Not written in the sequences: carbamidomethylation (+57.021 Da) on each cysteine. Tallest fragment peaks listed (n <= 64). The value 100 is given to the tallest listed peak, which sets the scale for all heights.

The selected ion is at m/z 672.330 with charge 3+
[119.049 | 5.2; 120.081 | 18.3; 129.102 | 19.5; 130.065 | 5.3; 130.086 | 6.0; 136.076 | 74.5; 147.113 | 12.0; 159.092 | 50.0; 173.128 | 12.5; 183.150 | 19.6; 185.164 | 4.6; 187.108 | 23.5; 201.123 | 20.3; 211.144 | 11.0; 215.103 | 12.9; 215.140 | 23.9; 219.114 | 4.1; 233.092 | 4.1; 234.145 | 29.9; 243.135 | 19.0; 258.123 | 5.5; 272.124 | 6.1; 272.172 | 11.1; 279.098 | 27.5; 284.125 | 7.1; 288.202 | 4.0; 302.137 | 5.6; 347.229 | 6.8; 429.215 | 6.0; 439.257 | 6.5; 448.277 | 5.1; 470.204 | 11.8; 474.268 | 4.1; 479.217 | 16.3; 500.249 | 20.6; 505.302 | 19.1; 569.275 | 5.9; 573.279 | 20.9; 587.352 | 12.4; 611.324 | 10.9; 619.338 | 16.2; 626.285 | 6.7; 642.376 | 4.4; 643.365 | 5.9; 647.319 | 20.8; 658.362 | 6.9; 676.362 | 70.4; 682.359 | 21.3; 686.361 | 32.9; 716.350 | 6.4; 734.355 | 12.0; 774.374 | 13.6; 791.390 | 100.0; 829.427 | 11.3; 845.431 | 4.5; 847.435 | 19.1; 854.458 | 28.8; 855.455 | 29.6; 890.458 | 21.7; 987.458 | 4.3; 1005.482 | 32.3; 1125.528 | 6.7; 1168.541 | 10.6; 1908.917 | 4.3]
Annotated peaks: 147.113 (y1 +K); 234.145 (y2 +S); 347.229 (y3 +I); 448.277 (y4 +T); 505.302 (y5 +G); 619.338 (y6 +N); 676.362 (y7 +G); 791.390 (y8 +D); 890.458 (y9 +V); 1005.482 (y10 +D); 1168.541 (y11 +Y); 243.135 (b2 +LE); 429.215 (b3 +W); 500.249 (b4 +A); 647.319 (b5 +F); 734.355 (b6 +S); 847.435 (b7 +L); 1125.528 (b9 +YD); 129.102 (y1-H2O); 130.086 (y1-NH3); 829.427 (b7-H2O); 215.140 (a2); 173.128 (internal SL-CO); 187.108 (internal DV-CO); 201.123 (internal SL); 215.103 (internal DV); 219.114 (internal AF); 258.123 (internal WA); 272.124 (internal VDG); 279.098 (internal YD); 479.217 (internal SLYD); 120.081 (imm. F); 136.076 (imm. Y); 159.092 (imm. W)
First choice: LEWAFSLYDVDGNGTISK (confidence 0.99)
Modifications: none | Theoretical neutral mass: 2013.9684 Da | Protein match: Recoverin (RCVRN, P35243) | Protein positions: 102-119 | Species: Homo sapiens | Neutral mass: 2013.968 Da | Residues the ladder does not order: L1-E2

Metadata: Origin (species): Homo sapiens. Digested with trypsin. Fragmentation method: HCD.